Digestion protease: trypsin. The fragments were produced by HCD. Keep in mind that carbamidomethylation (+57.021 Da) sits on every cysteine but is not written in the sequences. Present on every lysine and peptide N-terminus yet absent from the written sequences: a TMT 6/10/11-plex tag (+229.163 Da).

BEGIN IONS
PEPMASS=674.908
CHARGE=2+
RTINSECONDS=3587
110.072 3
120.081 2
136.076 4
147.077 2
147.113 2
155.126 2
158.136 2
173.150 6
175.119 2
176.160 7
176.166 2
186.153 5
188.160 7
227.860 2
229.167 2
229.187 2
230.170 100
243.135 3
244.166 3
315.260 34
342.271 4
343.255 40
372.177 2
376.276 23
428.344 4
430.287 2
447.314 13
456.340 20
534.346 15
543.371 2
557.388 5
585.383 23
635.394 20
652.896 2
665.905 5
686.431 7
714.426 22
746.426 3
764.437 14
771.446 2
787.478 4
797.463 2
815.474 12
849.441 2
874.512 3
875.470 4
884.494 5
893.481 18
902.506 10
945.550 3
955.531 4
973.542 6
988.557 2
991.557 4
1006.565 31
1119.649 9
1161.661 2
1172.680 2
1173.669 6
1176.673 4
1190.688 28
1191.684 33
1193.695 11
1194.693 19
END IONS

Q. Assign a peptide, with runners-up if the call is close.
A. {"ILEETSAK": 0.99}

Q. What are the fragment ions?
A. y1 (376.276) | y2 (447.314) | y3 (534.346) | y4 (635.394) | y5 (764.437) | y6 (893.481) | y7 (1006.565) | b1 (343.255) | b2 (456.340) | b3 (585.383) | b4 (714.426) | b5 (815.474) | b6 (902.506) | b7 (973.542) | y2-NH3 (430.287) | y5-H2O (746.426) | y6-H2O (875.470) | y7-H2O (988.557) | b5-H2O (797.463) | b6-H2O (884.494) | b7-H2O (955.531) | a1 (315.260) | a2 (428.344) | a3 (557.388) | a4 (686.431) | a5 (787.478) | a6 (874.512) | a7 (945.550) | precursor-H2O(2+) (665.905) | internal LE (243.135) | internal LEE (372.177) | cleaved tag (230.170)

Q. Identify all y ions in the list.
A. y1, y2, y3, y4, y5, y6 and y7.